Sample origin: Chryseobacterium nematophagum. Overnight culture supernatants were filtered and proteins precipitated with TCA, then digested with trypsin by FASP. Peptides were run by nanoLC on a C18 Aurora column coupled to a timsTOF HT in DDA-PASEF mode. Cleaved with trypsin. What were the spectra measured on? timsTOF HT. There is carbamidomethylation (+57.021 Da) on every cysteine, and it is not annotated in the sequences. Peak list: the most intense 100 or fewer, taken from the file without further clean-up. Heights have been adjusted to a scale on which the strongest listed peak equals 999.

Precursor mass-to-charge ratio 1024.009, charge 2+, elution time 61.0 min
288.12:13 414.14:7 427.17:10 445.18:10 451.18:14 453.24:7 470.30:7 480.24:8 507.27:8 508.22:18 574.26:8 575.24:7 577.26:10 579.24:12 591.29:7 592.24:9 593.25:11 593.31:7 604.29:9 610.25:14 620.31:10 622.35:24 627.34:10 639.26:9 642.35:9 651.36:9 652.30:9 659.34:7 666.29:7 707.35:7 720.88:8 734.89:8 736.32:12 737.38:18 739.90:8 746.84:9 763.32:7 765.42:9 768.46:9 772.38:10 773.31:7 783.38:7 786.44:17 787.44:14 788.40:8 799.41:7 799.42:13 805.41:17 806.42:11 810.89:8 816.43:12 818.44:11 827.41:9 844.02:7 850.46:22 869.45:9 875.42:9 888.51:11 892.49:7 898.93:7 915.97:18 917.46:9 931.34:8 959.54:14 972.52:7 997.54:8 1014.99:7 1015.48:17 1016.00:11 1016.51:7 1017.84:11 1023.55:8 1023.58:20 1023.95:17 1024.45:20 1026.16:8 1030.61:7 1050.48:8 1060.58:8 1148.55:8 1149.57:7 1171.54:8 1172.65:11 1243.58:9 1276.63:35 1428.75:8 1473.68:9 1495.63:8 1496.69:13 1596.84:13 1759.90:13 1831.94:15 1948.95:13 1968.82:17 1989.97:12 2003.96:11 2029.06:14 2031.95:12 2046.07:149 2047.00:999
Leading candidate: TDAYQKVEDFIDALYQK 90%
Modifications: none | Molecular formula: C93H139N21O31 | Monoisotopic mass: 2045.9946 Da | Explained intensity: 55% | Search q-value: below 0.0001 | Source protein: ROK family protein (D1632_01610, A0A3M7LF31) | Protein's organism: Chryseobacterium nematophagum | Precursor neutral mass: 2046.003 Da | Order not fixed by the main ion series: T1-D2, V7-D9, L14-K17
Marked peaks: 288.12 is b3, 451.18 is b4, 579.24 is b5, 622.35 is y5, 707.35 is b6, 734.89 is y12++, 737.38 is y6, 788.40 is b7-H2O, 850.46 is y7, 915.97 is y15++, 997.54 is y8, 1014.99 is precursor-H2O++, 1015.48 is precursor-NH3++, 1050.48 is b9, 1496.69 is b13, 1596.84 is y13, 1759.90 is y14, 2047.00 is precursor